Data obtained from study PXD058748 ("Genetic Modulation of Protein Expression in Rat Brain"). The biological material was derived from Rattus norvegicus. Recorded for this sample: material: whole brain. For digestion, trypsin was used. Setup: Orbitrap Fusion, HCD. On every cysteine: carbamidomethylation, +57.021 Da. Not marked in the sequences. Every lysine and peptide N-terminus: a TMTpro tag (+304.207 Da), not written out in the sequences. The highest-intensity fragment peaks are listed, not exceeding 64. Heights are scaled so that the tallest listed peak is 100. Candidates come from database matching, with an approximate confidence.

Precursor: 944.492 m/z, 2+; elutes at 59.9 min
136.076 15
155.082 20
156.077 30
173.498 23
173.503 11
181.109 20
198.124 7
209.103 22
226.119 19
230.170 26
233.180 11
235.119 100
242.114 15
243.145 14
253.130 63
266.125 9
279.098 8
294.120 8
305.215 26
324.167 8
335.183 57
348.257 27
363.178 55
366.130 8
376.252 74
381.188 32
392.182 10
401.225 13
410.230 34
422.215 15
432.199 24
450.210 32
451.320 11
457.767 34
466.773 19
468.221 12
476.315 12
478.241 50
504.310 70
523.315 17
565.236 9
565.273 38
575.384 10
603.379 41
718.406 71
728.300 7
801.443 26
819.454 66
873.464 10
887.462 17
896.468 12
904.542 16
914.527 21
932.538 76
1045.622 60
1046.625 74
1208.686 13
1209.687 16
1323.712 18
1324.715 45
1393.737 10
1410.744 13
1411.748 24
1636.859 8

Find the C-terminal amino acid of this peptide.
The residue is proline (P).

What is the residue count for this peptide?
It contains 15 residues.

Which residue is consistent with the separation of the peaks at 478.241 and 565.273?
The distance between the peaks is 87.032, which fits the residue mass of serine (S), 87.032.

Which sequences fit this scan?
AQVDTLLYDSPGAHP
ID confidence: firm
Also possible: -

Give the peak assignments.
136.076 [imm Y] | 155.082 [internal PG] | 181.109 [internal AH-CO] | 209.103 [internal AH] | 226.119 [internal PGA] | 235.119 [y(2)-H2O] | 242.114 [internal SPG] | 253.130 [y(2)] | 266.125 [internal GAH] | 279.098 [internal YD] | 305.215 [intact tag] | 324.167 [y(3)] | 348.257 [a(1)] | 363.178 [y(4)-H2O] | 366.130 [internal YDS] | 376.252 [b(1)] | 381.188 [y(4)] | 392.182 [internal LYD] | 476.315 [a(2)] | 478.241 [y(5)] | 504.310 [b(2)] | 565.273 [y(6)] | 575.384 [a(3)] | 603.379 [b(3)] | 718.406 [b(4)] | 801.443 [b(5)-H2O] | 819.454 [b(5)] | 904.542 [a(6)] | 914.527 [b(6)-H2O] | 932.538 [b(6)] | 1045.622 [b(7)] | 1046.625 [b(7) isotope] | 1208.686 [b(8)] | 1209.687 [b(8) isotope] | 1323.712 [b(9)] | 1410.744 [b(10)]

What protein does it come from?
Spermatogenesis-associated protein 2 PUB-like domain-containing protein (Spata2L, A6IZX2), residues 412 to 426.

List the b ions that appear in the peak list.
b1, b2, b3, b4, b5, b6, b7, b8, b9 and b10.